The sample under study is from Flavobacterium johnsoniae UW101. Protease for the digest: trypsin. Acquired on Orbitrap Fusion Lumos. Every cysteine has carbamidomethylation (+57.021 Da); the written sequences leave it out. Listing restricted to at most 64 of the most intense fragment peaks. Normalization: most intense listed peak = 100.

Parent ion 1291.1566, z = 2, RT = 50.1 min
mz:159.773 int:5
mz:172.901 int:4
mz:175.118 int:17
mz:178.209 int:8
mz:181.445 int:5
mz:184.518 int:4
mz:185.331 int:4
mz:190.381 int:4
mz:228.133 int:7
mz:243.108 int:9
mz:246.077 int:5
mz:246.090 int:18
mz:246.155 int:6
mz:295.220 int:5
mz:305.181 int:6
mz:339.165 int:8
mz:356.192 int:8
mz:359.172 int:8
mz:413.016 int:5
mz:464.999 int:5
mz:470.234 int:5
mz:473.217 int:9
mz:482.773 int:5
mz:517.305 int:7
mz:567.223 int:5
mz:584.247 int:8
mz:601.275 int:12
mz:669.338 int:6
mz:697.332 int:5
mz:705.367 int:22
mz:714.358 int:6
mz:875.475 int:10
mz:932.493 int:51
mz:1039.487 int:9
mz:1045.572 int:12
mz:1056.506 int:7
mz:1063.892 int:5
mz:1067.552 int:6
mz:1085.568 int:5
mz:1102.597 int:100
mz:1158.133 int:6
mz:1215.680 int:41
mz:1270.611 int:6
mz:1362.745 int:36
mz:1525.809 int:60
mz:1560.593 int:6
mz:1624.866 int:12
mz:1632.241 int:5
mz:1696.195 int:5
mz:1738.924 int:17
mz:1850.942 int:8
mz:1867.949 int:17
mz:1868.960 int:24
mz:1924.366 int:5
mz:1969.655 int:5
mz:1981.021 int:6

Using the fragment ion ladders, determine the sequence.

The neutral mass of the precursor (m/z 1291.1566, 2+) is 2580.299 Da.

y-ion ladder, read starting at the C-terminus, from H2O plus a proton (19.018):
y1 175.118: +156.100 = R
y2 246.155: +71.037 = A
y ion 517.305: +271.150 = a stretch of undetermined residues
y ion 705.367: +188.062 = possibly G + M, or S + T (order not shown)
y ion 875.475: +170.108 = possibly A + V, or G + L/I (order not shown)
y ion 932.493: +57.018 = G
y ion 1045.572: +113.079 = L/I
y ion 1102.597: +57.025 = G
y ion 1215.680: +113.083 = L/I
y ion 1362.745: +147.065 = F
y ion 1525.809: +163.064 = Y
y ion 1624.866: +99.057 = V
y ion 1738.924: +114.058 = N
y ion 1867.949: +129.025 = E
From the end of the y ladder to the whole peptide (MH+): 713.36 = a stretch of undetermined residues

b ions, from the N-terminus, starting at a proton (1.007):
b2 246.090: +245.083 = possibly M + N (order not shown)
b3 359.172: +113.082 = L/I
b4 473.217: +114.045 = N
b5 601.275: +128.058 = Q
b6 714.358: +113.083 = L/I
b ion 1056.506: +342.148 = a stretch of undetermined residues

Putting the steps together: <245.083>LNQLENVYFLGLG<170.108><188.062><271.150>AR. This is not a full sequence. Any L could be I.

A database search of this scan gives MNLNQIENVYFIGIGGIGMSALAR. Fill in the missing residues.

245.083 Da is MN, whose residues add up to 245.083.
170.108 Da is GI, whose residues add up to 170.106.
188.062 Da is GM, whose residues add up to 188.062.
271.150 Da is SAL, whose residues add up to 271.153.
Total: 2580.319 Da calculated, 2580.299 Da from the precursor.

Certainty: high, 99%
Annotated peaks: y1 (175.118), internal NL (228.133), internal NQ (243.108), b2 (246.090), y2 (246.155), internal LNQ (356.192), b3 (359.172), internal NLNQ (470.234), b4 (473.217), y5 (517.305), b5-NH3 (584.247), b5 (601.275), b6-NH3 (697.332), y7 (705.367), b6 (714.358), y9 (875.475), y10 (932.493), b9-NH3 (1039.487), y11 (1045.572), b9 (1056.506), y12-NH3 (1085.568), y12 (1102.597), y13 (1215.680), y14 (1362.745), y15 (1525.809), y16 (1624.866), y17 (1738.924), y18-NH3 (1850.942), y18 (1867.949), y18 M+1 (1868.960)